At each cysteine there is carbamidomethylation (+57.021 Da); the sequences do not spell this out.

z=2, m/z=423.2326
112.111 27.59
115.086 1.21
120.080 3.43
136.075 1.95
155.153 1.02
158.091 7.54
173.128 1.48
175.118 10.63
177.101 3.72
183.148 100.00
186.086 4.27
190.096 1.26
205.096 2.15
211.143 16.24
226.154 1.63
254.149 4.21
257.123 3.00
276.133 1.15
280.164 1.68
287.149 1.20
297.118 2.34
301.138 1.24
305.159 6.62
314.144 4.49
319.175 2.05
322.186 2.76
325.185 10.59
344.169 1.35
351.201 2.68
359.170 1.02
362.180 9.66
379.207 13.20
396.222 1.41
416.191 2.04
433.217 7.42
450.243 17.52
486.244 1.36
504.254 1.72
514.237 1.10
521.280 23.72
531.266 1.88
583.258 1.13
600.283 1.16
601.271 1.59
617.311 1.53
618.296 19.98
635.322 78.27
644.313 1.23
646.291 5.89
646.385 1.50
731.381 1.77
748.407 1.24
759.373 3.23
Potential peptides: {"(+26.02)-ALNAAGFR": "fairly high"}
Mods: an acetaldehyde adduct on the N-terminus | Theoretical neutral mass: 844.4555 Da | Explained intensity: 82% | Backbone bonds with an ion: 7 of 7 | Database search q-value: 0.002 | Order not fixed by the main ion series: none
Explained peaks: 120.080 -> imm(F) | 158.091 -> y1-NH3 | 175.118 -> y1 | 177.101 -> int. GF-CO | 183.148 -> a2 | 186.086 -> int. NA | 205.096 -> int. GF | 211.143 -> b2 | 257.123 -> int. NAA | 276.133 -> int. AGF | 305.159 -> y2-NH3 | 314.144 -> int. NAAG | 322.186 -> y2 | 325.185 -> b3 | 362.180 -> y3-NH3 | 379.207 -> y3 | 396.222 -> b4 | 433.217 -> y4-NH3 | 450.243 -> y4 | 504.254 -> y5-NH3 | 521.280 -> y5 | 618.296 -> y6-NH3 | 635.322 -> y6 | 731.381 -> y7-NH3 | 748.407 -> y7

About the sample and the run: Proteins were cut into peptides with trypsin. Peptides were fragmented with HCD and the spectra were recorded on Orbitrap Fusion Lumos.